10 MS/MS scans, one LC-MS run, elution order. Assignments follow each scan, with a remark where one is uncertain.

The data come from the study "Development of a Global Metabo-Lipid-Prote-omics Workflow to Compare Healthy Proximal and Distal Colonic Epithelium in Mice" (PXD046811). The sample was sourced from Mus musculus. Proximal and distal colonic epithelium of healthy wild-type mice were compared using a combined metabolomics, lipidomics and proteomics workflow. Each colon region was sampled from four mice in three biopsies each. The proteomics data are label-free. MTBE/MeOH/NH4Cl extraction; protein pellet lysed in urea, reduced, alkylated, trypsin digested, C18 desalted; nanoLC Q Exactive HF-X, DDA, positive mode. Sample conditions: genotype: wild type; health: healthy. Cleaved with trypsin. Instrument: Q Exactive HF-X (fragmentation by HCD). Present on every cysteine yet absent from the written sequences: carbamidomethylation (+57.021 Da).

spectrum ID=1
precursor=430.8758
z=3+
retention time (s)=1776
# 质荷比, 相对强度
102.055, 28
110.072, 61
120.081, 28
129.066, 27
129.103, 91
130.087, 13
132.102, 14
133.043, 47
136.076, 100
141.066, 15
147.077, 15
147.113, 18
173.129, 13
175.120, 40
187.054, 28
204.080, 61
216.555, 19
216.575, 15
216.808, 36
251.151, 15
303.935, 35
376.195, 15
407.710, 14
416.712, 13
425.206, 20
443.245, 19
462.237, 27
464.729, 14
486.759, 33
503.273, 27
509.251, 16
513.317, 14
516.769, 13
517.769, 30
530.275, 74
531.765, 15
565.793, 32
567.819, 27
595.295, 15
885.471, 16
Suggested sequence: CASSAGRPKEDL
Chance of being right: 90%
From protein: Inactive C-alpha-formylglycine-generating enzyme 2 (Sumf2, Q8BPG6); Location: 297-308
Fragment matches:
| m/z | ion |
|---|---|
| 530.275 | y10^2+ |
| 204.080 | a2 |
| 133.043 | a1 |
| 486.759 | y9^2+ |
| 565.793 | y11^2+ |
| 102.055 | immonium E |
| 443.245 | y8^2+ |
| 885.471 | y8 |
| 132.102 | y1 |

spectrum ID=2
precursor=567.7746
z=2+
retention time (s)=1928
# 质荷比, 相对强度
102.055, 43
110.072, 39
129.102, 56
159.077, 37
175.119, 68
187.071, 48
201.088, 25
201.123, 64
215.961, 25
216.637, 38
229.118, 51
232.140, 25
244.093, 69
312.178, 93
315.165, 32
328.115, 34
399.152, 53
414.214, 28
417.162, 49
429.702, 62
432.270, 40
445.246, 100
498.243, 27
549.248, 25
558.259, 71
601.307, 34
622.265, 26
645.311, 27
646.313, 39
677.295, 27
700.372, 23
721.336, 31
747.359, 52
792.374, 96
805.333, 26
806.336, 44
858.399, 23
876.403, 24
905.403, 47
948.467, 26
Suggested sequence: LYHVSDSEGK
Chance of being right: 90%
From protein: Villin-1 (Vil1, Q62468); Location: 255-264
Fragment matches:
| m/z | ion |
|---|---|
| 429.702 | y8^2+ |
| 129.102 | y1-18 |
| 102.055 | immonium E |
| 110.072 | immonium H |
| 315.165 | y3-18 |
| 721.336 | y7 |
| 414.214 | b3 |
| 622.265 | y6 |
| 858.399 | y8 |

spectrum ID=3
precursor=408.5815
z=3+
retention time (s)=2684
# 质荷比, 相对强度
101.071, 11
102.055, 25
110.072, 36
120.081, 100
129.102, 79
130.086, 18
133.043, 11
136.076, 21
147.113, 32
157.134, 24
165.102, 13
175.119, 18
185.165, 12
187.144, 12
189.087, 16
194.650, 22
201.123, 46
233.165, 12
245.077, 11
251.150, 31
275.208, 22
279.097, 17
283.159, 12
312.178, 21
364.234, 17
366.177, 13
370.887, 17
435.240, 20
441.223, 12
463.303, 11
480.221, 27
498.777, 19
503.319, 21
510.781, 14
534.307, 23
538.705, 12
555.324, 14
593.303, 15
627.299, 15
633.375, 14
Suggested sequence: LHIVQVVCKK
Chance of being right: 99%
From protein: Chloride intracellular channel protein 1 (Clic1, Q9Z1Q5); Location: 184-193
Fragment matches:
| m/z | ion |
|---|---|
| 129.102 | y1-18 |
| 110.072 | immonium H |
| 147.113 | y1 |
| 251.150 | b2 |
| 534.307 | y4 |
| 275.208 | y2 |
| 435.240 | y3 |
| 130.086 | y1-17 |
| 370.887 | y9^3+ |
| 364.234 | b3 |
| 633.375 | y5 |
| 133.043 | immonium C(cam) |
| 101.071 | immonium Q |
| 463.303 | b4 |
Probably mixed in: DIHNLEDIKK, charge 3, m/z 408.89; its peaks: b3 366.177, b4 480.221, y4 503.319, b5 593.303

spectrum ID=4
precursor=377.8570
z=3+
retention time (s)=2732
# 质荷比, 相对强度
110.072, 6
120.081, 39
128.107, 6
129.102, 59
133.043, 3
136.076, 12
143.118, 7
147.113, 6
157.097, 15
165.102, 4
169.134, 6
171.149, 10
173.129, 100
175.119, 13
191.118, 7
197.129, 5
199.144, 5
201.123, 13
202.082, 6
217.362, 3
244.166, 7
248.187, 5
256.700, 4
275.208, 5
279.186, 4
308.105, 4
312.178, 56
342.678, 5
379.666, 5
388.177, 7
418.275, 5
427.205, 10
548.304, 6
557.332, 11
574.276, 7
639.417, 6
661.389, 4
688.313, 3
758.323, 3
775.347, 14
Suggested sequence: LKSDEDEPAK
Chance of being right: 60%
Fragment matches:
| m/z | ion |
|---|---|
| 129.102 | y1-18 |
| 201.123 | y2-17 |
| 147.113 | y1 |
| 688.313 | b6 |

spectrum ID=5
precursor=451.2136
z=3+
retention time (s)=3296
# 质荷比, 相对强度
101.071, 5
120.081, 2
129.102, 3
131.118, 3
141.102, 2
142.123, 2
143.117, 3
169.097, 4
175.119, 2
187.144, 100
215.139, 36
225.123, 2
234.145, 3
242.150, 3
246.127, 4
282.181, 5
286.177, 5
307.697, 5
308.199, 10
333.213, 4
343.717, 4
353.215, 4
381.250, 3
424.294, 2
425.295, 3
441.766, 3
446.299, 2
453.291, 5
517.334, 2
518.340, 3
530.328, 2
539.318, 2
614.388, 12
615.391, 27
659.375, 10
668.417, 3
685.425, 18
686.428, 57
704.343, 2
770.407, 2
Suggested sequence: CICTLSGFHTR
Chance of being right: 60%
Fragment matches:
| m/z | ion |
|---|---|
| 246.127 | a2 |
| 704.343 | y6 |
| 120.081 | immonium F |
| 175.119 | y1 |
Probably mixed in: TIAPALVSK, charge 2, m/z 450.28; its peaks: b2 215.139, y2 234.145, b3 286.177, y3 333.213, y4 446.299, y5 517.334, y6 614.388, y7 685.425

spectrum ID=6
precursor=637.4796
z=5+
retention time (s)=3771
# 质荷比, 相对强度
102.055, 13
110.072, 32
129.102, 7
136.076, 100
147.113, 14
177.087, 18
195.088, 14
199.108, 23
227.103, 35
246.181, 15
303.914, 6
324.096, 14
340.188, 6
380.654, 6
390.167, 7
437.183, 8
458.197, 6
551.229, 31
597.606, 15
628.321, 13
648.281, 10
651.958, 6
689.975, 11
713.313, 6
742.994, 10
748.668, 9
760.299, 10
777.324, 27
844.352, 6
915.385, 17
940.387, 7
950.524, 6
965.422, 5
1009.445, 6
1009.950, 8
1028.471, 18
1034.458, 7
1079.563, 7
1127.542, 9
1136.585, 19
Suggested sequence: YCLNPEYPELSEPTHNHHPHNYYNSA
Chance of being right: 90%
From protein: Calponin-1 (Cnn1, Q08091); Location: 272-297
Fragment matches:
| m/z | ion |
|---|---|
| 136.076 | immonium Y |
| 227.103 | internal-PE |
| 110.072 | immonium H |
| 551.229 | b4 |
| 777.324 | b6 |
| 199.108 | internal-PT |
| 177.087 | y2 |
| 102.055 | immonium E |
| 760.299 | b6-17 |
| 648.281 | b5 |
| 748.668 | y19^3+ |
| 437.183 | b3 |
| 1009.950 | y17^2+ iso1 |
| 390.167 | internal-PEY |
| 940.387 | b7 |
| 340.188 | internal-PEL |
| 1009.445 | y17^2+ |
Probably mixed in: HGEIDYEAIVK, charge 2, m/z 637.33; its peaks: y1 147.113, b2 195.088, y2 246.181, b7 844.352, b8 915.385, y8 950.524, b9 1028.471, y9 1079.563, b10 1127.542, y10 1136.585

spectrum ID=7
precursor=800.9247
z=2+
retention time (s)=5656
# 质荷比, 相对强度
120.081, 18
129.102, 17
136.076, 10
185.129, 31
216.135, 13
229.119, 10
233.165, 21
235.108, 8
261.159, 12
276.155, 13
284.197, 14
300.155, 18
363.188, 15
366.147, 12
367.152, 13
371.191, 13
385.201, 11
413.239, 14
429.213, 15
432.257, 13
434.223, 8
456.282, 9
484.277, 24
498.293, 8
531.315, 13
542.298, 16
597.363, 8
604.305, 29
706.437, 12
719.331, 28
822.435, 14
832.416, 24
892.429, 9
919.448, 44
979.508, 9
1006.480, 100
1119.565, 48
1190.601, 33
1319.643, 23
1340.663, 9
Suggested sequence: FLGSGGFIGYAPSLSK
Chance of being right: 60%
Fragment matches:
| m/z | ion |
|---|---|
| 233.165 | a2 |
| 120.081 | immonium F |
| 129.102 | y1-18 |
| 822.435 | y8 |
| 531.315 | y5 |
| 216.135 | y2-18 |
| 261.159 | b2 |
| 136.076 | immonium Y |
| 1340.663 | y14 |
Probably mixed in: LAVEALSSLDGDLSGR, charge 2, m/z 801.92; its peaks: b2 185.129, b3 284.197, b4 413.239, y4 432.257, b5 484.277, b6 597.363, y6 604.305, y7 719.331, y8 832.416, y9 919.448, y10 1006.480, y11 1119.565, y12 1190.601, y13 1319.643

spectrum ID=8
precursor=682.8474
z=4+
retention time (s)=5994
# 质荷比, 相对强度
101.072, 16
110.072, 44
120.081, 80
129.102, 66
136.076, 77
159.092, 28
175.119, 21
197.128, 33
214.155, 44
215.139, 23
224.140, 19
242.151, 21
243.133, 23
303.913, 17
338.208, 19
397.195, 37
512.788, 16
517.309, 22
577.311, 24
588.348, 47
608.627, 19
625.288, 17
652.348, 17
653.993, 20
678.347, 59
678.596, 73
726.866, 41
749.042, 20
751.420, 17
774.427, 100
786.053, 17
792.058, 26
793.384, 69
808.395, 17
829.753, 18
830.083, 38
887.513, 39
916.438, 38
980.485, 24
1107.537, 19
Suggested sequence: QLIEWVKDTYSPDEHLWATLQR
Chance of being right: 99%
From protein: Beta-1,3-galactosyl-O-glycosyl-glycoprotein beta-1,6-N-acetylglucosaminyltransferase 3 (Gcnt3, Q5JCT0); Location: 316-337
Fragment matches:
| m/z | ion |
|---|---|
| 774.427 | y6 |
| 136.076 | immonium Y |
| 678.596 | precursor-17^4+ |
| 678.347 | precursor-18^4+ |
| 588.348 | y5 |
| 110.072 | immonium H |
| 214.155 | a2 |
| 726.866 | y12^2+ |
| 887.513 | y7 |
| 916.438 | y15^2+ |
| 830.083 | y20^3+ iso1 |
| 197.128 | internal-TL-18 |
| 159.092 | immonium W |
| 792.058 | y19^3+ |
| 980.485 | y16^2+ |
| 577.311 | y9^2+ |
| 215.139 | internal-TL |
| 243.133 | internal-IE |
| 517.309 | y4 |
| 175.119 | y1 |
| 242.151 | b2 |
| 749.042 | y18^3+ |
| 653.993 | y16^3+ |
| 338.208 | b3-17 |
| 224.140 | b2-18 |
| 829.753 | y20^3+ |
| 652.348 | b5-18 |
| 808.395 | y13^2+ |
| 751.420 | b6-18 |
| 512.788 | y8^2+ |
| 101.072 | a1 |

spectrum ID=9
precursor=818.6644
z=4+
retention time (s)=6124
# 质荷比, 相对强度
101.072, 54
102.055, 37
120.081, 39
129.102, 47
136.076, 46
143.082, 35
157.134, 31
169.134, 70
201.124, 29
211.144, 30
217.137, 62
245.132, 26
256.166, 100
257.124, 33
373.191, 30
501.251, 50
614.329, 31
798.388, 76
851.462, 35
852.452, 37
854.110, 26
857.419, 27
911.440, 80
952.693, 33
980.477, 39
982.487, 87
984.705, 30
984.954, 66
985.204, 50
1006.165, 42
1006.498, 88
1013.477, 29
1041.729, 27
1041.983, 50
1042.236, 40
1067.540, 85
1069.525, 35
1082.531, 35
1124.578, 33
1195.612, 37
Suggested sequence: AALAGGTTMIIDHVVPEPESSLTEAYEKWR
Chance of being right: 90%
From protein: Dihydropyrimidinase-related protein 3 (Dpysl3, Q62188); Location: 95-124
Fragment matches:
| m/z | ion |
|---|---|
| 256.166 | b3 |
| 1006.498 | y27^3+ iso1 |
| 982.487 | y26^3+ |
| 1067.540 | y29^3+ |
| 911.440 | y15^2+ |
| 798.388 | y13^2+ |
| 136.076 | immonium Y |
| 1006.165 | y27^3+ |
| 1195.612 | y9 |
| 102.055 | immonium E |
| 1082.531 | y8 |
| 143.082 | b2 |

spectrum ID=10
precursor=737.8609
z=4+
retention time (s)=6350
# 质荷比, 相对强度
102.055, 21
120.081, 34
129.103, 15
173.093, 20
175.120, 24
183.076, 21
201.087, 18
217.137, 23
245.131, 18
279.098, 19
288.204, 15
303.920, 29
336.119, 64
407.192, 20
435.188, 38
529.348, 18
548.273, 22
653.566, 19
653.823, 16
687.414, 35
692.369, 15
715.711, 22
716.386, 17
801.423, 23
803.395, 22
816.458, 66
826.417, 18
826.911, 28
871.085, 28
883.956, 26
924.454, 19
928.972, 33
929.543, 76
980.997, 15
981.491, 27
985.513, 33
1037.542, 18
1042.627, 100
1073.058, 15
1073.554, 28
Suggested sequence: EAEGCGTVALLLEHSFELGDGANFQKR
Chance of being right: 90%
From protein: ER membrane protein complex subunit 10 (Emc10, Q3TAS6); Location: 45-71
Fragment matches:
| m/z | ion |
|---|---|
| 120.081 | immonium F |
| 1073.554 | y19^2+ iso1 |
| 981.491 | y17^2+ iso1 |
| 175.120 | y1 |
| 801.423 | y22^3+ |
| 803.395 | y14^2+ |
| 715.711 | y19^3+ |
| 183.076 | b2-18 |
| 102.055 | a1 |
| 173.093 | a2 |
| 924.454 | y16^2+ |
| 1037.542 | y18^2+ |
| 201.087 | b2 |
| 1073.058 | y19^2+ |
| 980.997 | y17^2+ |